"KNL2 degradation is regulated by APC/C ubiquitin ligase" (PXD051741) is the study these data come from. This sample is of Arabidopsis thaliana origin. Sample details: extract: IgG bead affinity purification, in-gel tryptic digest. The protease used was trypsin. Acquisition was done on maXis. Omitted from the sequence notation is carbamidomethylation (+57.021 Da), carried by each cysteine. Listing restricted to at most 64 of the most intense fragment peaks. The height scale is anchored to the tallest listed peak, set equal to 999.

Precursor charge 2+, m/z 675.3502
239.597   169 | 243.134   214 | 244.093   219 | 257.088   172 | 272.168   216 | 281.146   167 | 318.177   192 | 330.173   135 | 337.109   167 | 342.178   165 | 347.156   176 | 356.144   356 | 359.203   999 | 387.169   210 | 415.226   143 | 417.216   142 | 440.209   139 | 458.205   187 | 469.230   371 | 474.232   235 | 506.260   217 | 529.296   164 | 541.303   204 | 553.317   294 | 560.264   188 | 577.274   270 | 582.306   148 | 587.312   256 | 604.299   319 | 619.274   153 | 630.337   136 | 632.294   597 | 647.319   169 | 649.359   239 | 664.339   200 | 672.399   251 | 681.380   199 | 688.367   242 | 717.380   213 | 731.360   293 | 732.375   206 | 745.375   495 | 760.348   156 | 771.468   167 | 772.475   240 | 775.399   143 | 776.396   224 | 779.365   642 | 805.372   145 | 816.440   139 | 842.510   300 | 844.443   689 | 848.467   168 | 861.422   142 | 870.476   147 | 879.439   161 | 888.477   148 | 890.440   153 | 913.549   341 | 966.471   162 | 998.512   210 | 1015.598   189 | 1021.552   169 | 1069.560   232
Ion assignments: y2 281.146; y5 506.260; b4 469.230; b5 582.306; b6 745.375; b7 844.443; b9 998.512; b10 1069.560; a6 717.380
Putative peptide: LPEELYVPGAVY (near certain)
Modified residues: none
Molecular formula: C65H96N12O19
Monoisotopic mass: 1348.6915 Da
Precursor error: -4.2 ppm
Share of listed intensity explained: 18%
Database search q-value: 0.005
Cleavage: one end was not made by the enzyme
Order not shown by the fragments: L1-E4, P8-G9, V11-Y12